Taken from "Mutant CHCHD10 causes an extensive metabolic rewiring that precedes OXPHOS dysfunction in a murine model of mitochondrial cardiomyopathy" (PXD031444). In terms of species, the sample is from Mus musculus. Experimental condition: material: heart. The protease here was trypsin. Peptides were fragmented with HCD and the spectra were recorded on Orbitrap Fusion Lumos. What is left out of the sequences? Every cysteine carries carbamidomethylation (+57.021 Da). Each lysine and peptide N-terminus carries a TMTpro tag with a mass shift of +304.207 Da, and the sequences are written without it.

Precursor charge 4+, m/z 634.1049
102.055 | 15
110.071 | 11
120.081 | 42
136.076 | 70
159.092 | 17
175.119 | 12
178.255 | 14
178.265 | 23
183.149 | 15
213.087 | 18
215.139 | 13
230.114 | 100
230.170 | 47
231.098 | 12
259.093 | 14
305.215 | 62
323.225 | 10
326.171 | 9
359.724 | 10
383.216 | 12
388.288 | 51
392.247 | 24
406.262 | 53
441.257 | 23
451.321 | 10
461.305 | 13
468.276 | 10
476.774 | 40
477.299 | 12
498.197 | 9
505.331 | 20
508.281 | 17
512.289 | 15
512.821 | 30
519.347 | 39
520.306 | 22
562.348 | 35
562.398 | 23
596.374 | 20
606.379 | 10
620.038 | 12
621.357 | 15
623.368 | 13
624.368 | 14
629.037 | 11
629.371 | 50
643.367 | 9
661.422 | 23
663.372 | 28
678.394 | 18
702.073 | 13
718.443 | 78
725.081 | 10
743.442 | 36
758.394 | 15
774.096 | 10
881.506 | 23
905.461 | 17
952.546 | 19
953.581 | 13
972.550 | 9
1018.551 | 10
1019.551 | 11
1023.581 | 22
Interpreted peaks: y2 at 230.114 | y5 at 972.550 | b1 at 392.247 | b2 at 505.331 | b3 at 562.348 | b4 at 661.422 | b5 at 718.443 | b6 at 881.506 | b7 at 952.546 | b8 at 1023.581 | y2-NH3 at 213.087 | int FYK at 743.442 | int PIFYK at 953.581 | immonium F at 120.081 | immonium Y at 136.076 | whole tag at 305.215
Sequence: SLGVGYAAVDNPIFYKPN - almost certain
Share of listed intensity explained: 40% | Cleavages seen: 10 of 17 | Source protein: NAD(P) transhydrogenase, mitochondrial (Nnt, Q61941) | Protein's organism: Mus musculus | Specificity: one end was not made by the enzyme | Order not fixed by the main ion series: V9-I13, F14-K16, P17-N18